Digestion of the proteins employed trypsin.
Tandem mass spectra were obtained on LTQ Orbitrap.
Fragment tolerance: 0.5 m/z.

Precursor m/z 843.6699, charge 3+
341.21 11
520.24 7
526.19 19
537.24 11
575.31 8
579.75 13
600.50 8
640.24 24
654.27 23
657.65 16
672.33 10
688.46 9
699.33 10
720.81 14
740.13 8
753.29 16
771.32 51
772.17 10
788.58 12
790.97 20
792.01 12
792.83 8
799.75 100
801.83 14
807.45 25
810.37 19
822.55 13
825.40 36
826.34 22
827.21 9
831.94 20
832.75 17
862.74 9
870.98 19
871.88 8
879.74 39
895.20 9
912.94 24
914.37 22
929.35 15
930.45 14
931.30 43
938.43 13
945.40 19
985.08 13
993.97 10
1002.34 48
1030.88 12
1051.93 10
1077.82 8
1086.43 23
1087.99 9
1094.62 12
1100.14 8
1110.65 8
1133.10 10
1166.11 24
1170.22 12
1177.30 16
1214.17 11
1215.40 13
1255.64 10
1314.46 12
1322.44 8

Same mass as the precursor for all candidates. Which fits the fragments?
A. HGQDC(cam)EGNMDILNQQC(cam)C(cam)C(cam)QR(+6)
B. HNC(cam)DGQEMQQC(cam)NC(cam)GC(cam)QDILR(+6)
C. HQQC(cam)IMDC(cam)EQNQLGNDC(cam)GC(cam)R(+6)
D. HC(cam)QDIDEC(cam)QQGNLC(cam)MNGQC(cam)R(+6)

D
Matched b and y ions stand at 4 for A, 4 for B, 7 for C and 19 for D.

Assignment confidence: 99%
Fragment annotation: y2 at 341.21, y4 at 526.19, y9++ at 579.75, y5 at 640.24, b5 at 654.27, b10++ at 657.65, y11++ at 672.33, y6-H2O at 753.29, y6 at 771.32, y6 M+1 at 772.17, b13-H2O++ at 790.97, b13++ at 799.75, b14-H2O++ at 870.98, b14++ at 879.74, y7 at 931.30, y15++ at 938.43, b15++ at 945.40, b16++ at 1002.34, b17++ at 1030.88, b19-H2O++ at 1166.11, y10 at 1215.40, b10 at 1314.46